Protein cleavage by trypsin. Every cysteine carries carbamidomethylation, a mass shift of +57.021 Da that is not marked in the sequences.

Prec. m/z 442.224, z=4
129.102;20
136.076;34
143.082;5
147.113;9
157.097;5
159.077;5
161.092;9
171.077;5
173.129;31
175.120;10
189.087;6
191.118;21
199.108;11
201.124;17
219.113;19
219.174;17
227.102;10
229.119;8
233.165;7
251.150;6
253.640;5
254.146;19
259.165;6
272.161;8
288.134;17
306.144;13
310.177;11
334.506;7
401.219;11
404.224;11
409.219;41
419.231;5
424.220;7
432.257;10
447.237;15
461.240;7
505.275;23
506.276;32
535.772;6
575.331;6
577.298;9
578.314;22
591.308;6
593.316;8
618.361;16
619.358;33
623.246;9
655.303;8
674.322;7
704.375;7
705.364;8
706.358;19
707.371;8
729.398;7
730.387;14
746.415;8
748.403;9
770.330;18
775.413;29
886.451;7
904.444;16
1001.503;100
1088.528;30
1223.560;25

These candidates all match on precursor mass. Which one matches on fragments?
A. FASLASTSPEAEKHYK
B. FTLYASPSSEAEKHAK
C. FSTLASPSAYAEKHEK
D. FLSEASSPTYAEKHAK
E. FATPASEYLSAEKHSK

FASLASTSPEAEKHYK, candidate A.

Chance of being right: 0.99
Peak assignments:
mz,ion
129.102,y1-H2O
136.076,immonium Y
147.113,y1
159.077,internal AS
161.092,internal ST-CO
171.077,internal ST-H2O
173.129,internal SL-CO
189.087,internal ST
191.118,a2
199.108,internal PE-CO
201.124,internal SL
219.113,b2
227.102,internal PE
272.161,internal ASL
288.134,b3-H2O
306.144,b3
310.177,y2
334.506,y8 3+
401.219,b4-H2O
419.231,b4
447.237,y3
535.772,y9-H2O 2+
575.331,y4
577.298,b6
674.322,y12 2+
704.375,y5
775.413,y6
886.451,y7-H2O
904.444,y7
1001.503,y8
1088.528,y9